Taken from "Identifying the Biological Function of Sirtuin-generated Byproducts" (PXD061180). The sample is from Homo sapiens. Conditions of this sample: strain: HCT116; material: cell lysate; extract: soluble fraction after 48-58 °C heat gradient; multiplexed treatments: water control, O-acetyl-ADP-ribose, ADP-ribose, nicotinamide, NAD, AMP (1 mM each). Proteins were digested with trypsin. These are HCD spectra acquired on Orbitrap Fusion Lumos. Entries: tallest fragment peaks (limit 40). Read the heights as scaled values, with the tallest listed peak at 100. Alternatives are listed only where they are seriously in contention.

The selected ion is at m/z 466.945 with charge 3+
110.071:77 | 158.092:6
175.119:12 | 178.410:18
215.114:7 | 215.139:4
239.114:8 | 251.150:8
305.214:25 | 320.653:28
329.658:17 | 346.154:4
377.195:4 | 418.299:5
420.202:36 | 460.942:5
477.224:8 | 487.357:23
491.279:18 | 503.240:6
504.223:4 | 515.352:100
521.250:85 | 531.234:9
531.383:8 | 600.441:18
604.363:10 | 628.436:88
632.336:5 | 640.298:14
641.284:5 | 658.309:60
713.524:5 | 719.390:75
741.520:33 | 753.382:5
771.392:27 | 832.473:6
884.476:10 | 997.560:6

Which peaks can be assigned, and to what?
y(1)	175.119
y(4)	420.202
y(5)	521.250
y(6)	658.309
y(6)²⁺	329.658
y(7)	771.392
y(8)	884.476
y(9)	997.560
b(2)	515.352
b(3)	628.436
b(4)	741.520
y(1)-NH3	158.092
y(2)-NH3	215.114
y(3)-NH3	346.154
y(5)-H2O	503.240
y(5)-NH3	504.223
y(6)-H2O	640.298
y(6)-NH3	641.284
y(6)-H2O²⁺	320.653
y(7)-H2O	753.382
y(7)-H2O²⁺	377.195
a(2)	487.357
a(3)	600.441
a(4)	713.524
precursor-H2O³⁺	460.942
HT internal	239.114
LH internal	251.150
Imm-H	110.071
intact tag	305.214

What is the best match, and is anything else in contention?
(+304.21)-PLLLHTGMGR
Certainty: firm

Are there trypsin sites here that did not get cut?
The peptide contains none.

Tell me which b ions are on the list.
b2, b3 and b4.